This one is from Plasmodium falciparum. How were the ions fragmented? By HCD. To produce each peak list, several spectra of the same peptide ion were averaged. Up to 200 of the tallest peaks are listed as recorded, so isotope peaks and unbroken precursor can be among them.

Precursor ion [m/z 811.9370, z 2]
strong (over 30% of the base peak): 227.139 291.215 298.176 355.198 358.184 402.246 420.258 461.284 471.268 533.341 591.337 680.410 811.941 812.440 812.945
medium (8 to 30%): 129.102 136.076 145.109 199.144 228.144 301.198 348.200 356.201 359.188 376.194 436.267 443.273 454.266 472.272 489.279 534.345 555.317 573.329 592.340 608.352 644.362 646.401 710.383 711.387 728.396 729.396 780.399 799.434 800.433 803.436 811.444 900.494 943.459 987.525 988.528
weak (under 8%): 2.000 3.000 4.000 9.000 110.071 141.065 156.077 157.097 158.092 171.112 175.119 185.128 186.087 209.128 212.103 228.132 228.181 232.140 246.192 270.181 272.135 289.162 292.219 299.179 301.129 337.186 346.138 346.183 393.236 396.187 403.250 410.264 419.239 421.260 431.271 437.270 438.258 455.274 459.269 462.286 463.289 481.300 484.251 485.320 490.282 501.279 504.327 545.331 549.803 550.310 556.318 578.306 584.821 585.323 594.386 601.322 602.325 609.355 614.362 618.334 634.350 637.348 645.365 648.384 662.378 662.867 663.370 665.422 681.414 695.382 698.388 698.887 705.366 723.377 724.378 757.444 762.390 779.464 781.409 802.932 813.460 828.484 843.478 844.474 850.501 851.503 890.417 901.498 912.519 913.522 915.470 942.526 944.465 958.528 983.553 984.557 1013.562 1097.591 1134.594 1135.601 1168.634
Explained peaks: Y immonium at 136.076, whole tag at 145.109, b1 at 232.140, b2 at 289.162, y1 at 291.215, y1 iso1 at 292.219, a3 at 348.200, b3-H2O at 358.184, b3-H2O iso1 at 359.188, b3 at 376.194, y2-H2O at 402.246, y2-H2O iso1 at 403.250, y2 at 420.258, y2 iso1 at 421.260, a4 at 461.284, a4 iso1 at 462.286, b4-H2O at 471.268, b4-H2O iso1 at 472.272, b4 at 489.279, b4 iso1 at 490.282, y3 at 533.341, y3 iso1 at 534.345, b5-H2O at 618.334, y4 at 680.410, y4 iso1 at 681.414, a6 at 695.382, b6-H2O at 705.366, b6 at 723.377, b6 iso1 at 724.378, b7-H2O at 762.390, b7 at 780.399, b7 iso1 at 781.409, parent-H2O++ at 802.932, parent-H2O++ iso1 at 803.436, parent++ at 811.941, parent++ iso1 at 812.440, parent++ iso2 at 812.945, parent++ iso3 at 813.460, y5 at 843.478, y5 iso1 at 844.474, y6 at 900.494, y6 iso1 at 901.498, a8 at 915.470, b8 at 943.459, b8 iso1 at 944.465, y7 at 987.525, y7 iso1 at 988.528, y8 at 1134.594, y8 iso1 at 1135.601
ID: (itraq4)-SGSIFSGYFLEK(itraq4)
Estimated confidence: 99%
Could also be: none
Modifications: an iTRAQ 4-plex tag on the N-terminus and an iTRAQ 4-plex tag on K12 | Calculated monoisotopic mass: 1621.8595 Da | Share of listed intensity explained: 50% | Bonds covered: 11 of 11